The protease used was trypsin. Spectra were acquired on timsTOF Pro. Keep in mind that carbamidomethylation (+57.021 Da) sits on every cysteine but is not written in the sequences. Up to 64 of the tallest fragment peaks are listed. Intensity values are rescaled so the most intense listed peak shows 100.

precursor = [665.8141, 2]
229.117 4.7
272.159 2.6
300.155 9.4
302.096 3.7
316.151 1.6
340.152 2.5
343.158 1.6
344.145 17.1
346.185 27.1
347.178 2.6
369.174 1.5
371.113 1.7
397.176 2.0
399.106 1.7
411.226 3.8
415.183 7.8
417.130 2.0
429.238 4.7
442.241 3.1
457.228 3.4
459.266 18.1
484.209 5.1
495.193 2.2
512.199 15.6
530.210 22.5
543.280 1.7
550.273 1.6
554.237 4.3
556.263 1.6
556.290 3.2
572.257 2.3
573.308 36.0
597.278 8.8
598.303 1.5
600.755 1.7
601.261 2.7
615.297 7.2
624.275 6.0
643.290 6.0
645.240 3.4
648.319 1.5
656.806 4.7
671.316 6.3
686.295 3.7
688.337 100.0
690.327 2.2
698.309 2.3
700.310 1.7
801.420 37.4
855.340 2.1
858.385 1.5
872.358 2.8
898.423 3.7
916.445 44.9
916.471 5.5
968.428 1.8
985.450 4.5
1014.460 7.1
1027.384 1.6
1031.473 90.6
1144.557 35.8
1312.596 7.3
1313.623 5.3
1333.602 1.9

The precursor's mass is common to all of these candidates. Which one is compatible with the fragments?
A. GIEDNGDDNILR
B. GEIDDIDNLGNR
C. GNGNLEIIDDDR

B, namely GEIDDIDNLGNR. b and y ions with a match: 4 for A, 14 for B and 0 for C.

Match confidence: 0.99
What each peak is: 346.185: y3, 459.266: y4, 573.308: y5, 688.337: y6, 801.420: y7, 916.445: y8, 1031.473: y9, 1144.557: y10, 300.155: b3, 415.183: b4, 530.210: b5, 643.290: b6, 872.358: b8, 985.450: b9, 442.241: y4-NH3, 556.290: y5-NH3, 671.316: y6-NH3, 1014.460: y9-NH3, 397.176: b4-H2O, 512.199: b5-H2O, 855.340: b8-NH3, 968.428: b9-NH3, 272.159: a3, 615.297: a6, 656.806: p-H2O++, 229.117: ID internal, 343.158: IDN internal, 344.145: IDD internal, 457.228: IDDI internal